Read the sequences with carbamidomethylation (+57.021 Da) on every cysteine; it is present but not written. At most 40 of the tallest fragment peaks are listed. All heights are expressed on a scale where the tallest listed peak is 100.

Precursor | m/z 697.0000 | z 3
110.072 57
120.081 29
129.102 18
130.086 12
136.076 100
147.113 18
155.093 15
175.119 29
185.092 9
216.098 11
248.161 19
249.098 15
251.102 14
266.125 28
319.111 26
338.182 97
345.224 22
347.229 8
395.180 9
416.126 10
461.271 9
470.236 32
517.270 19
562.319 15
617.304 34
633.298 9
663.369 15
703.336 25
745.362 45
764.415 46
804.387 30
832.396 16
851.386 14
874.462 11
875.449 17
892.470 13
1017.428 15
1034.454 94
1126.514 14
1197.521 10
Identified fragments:
m/z 120.08: imm(F)
m/z 129.10: y1-H2O
m/z 130.09: y1-NH3
m/z 136.08: imm(Y)
m/z 147.11: y1
m/z 185.09: int. PS
m/z 216.10: int. QS
m/z 248.16: y2
m/z 347.23: y3
m/z 461.27: y4
m/z 470.24: b4
m/z 562.32: y5
m/z 617.30: b5
m/z 663.37: y6
m/z 745.36: b6
m/z 764.42: y7
m/z 832.40: b7
m/z 874.46: y8-H2O
m/z 875.45: y8-NH3
m/z 892.47: y8
m/z 1017.43: b9-NH3
m/z 1034.45: b9
m/z 1197.52: b10
Peptide: RPSEFQSSDYQTTTNVTK, almost certain
Molecular formula: C88H137N25O34
Calculated mass: 2087.9760 Da
Cleavages seen: 13 of 17
Observed mass: 2087.978 Da
Cleavage: one end was not made by the enzyme
Stretches of unproven order: R1-E4, S8-D9

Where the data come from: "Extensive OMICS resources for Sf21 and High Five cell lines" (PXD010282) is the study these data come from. The study covers Spodoptera frugiperda and Trichoplusia ni. Digestion protease: trypsin. These are deconvoluted peaks, so an ion of higher charge, the precursor included, can appear at its 1+ m/z.